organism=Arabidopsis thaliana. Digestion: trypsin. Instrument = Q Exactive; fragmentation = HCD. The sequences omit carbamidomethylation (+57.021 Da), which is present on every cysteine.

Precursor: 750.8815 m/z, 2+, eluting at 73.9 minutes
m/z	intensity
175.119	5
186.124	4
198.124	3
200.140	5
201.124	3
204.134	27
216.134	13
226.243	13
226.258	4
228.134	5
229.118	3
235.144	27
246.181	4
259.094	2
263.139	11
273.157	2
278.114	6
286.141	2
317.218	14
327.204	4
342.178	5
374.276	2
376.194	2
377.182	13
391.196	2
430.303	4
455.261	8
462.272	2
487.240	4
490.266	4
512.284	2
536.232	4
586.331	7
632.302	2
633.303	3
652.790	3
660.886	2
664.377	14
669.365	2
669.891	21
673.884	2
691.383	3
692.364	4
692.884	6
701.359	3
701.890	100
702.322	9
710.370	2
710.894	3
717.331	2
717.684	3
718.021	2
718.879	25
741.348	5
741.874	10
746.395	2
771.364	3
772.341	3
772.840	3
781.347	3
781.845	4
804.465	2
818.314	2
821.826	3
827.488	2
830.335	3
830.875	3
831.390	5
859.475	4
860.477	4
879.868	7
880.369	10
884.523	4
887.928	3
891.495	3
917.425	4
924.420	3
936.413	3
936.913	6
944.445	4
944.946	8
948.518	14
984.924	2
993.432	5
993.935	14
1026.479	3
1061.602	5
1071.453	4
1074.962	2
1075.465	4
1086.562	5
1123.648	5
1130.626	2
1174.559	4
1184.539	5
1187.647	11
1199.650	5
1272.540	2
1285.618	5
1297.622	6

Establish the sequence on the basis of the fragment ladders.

A neutral mass of 1499.748 Da follows from the precursor at m/z 750.8815 with charge 2+.

The y series is read from the C-terminus and starts from water plus a proton (19.018):
y2 204.134: +185.116 = a gap (could be G + K, in either order)
y3 317.218: +113.084 = L/I
y4 430.303: +113.085 = L/I
y6 691.383: +261.080 = a gap (could be C(+57.02) + T, or M(+15.99) + N, in either order)
y7 804.465: +113.082 = L/I
y8 891.495: +87.030 = S
y9 948.518: +57.023 = G
y10 1061.602: +113.084 = L/I
y(n) 1285.618: +224.016 = a gap that this step does not resolve
Beyond the last y ion, up to the whole peptide (MH+): 215.14 = a gap (could be K + S, in either order)

b-ion series, N-terminus onward, starting at 1.007 (a proton):
b2 216.134: +215.127 = a gap (could be K + S, in either order)
b3 273.157: +57.023 = G
b(n) 924.420: +651.263 = a gap that this step does not resolve
b(n) 1071.453: +147.033 = M(+15.99)
b(n) 1184.539: +113.086 = L/I
b(n) 1297.622: +113.083 = L/I
From: last b ion; to: whole peptide (MH+ - H2O); difference: 185.12 = a gap (could be G + K, in either order)

Given the precursor mass, the b ion at 273.157 and the y ion at 1061.602 break bonds that are 167.00 apart: S(+79.97)
Given the precursor mass, the b ion at 924.420 and the y ion at 691.383 break bonds that are 114.04 apart: N

Reading, N- to C-terminus: [215.127]GS[Phospho]LGSLNM[Oxidation]LL[185.116] (unresolved stretches are given as masses). Read L as L or I.

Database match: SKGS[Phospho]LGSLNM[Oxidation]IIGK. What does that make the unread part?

215.127 Da is SK, whose residues add up to 215.127.
185.116 Da is GK, whose residues add up to 185.116.
Whole peptide: calculated 1499.742 Da, measured 1499.748.

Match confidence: 99%
Peak annotations: 204.134 y2+ | 317.218 y3+ | 430.303 y4+ | 691.383 y6+ | 804.465 y7+ | 891.495 y8+ | 948.518 y9+ | 1061.602 y10+ | 1285.618 y12+ | 216.134 b2+ | 273.157 b3+ | 924.420 b9+ | 1071.453 b10+ | 536.232 b10++ | 1184.539 b11+ | 1297.622 b12+ | 186.124 y2-H2O+ | 884.523 y9-CH4SO+ | 1130.626 y11-H3PO4+ | 1187.647 y12-H3PO4+ | 198.124 b2-H2O+ | 342.178 b4-H3PO4+ | 455.261 b5-H3PO4+ | 512.284 b6-H3PO4+ | 487.240 b10-H3PO4++ | 1086.562 b11-H3PO4+ | 1199.650 b12-H3PO4+ | 701.890 precursor-H3PO4++ | 718.879 precursor-CH4SO++ | 741.874 precursor-H2O++ | 200.140 int. LN-CO | 201.124 int. SL | 228.134 int. LN